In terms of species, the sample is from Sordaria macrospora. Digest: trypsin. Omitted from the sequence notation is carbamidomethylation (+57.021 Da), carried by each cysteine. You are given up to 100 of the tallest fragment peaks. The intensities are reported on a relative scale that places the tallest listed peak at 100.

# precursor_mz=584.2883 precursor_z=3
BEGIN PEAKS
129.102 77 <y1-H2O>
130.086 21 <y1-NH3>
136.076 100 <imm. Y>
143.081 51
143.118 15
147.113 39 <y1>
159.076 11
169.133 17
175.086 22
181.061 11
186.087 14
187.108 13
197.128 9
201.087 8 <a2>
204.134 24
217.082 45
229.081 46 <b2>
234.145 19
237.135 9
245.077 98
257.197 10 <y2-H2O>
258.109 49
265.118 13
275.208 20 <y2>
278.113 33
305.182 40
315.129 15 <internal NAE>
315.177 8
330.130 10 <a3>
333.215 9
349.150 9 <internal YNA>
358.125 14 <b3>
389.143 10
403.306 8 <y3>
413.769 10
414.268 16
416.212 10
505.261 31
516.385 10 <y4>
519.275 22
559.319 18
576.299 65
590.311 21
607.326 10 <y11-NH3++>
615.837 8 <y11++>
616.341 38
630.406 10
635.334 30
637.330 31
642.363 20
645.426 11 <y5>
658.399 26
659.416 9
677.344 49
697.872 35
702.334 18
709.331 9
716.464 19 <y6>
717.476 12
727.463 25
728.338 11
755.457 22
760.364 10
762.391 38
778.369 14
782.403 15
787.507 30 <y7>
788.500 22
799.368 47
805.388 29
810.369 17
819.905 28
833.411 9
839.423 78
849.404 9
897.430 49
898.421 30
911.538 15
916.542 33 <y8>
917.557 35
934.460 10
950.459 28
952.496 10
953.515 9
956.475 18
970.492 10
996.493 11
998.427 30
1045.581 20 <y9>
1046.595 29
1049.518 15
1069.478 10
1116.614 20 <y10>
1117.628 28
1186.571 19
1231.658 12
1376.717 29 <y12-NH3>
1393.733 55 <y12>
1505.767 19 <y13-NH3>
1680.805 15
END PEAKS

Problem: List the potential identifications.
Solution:
- (+42.01)-ADEYNAEEAAELKKK (high)
Likely co-fragmented peptide: KYRPIPVGYSAADVSK (3+, m/z 584.32): y2 234.145, y3 333.215, y5 519.275, y6 590.311, b5 658.399, y7 677.344, b6 755.457, y9 897.430, b8 911.538, y10 996.493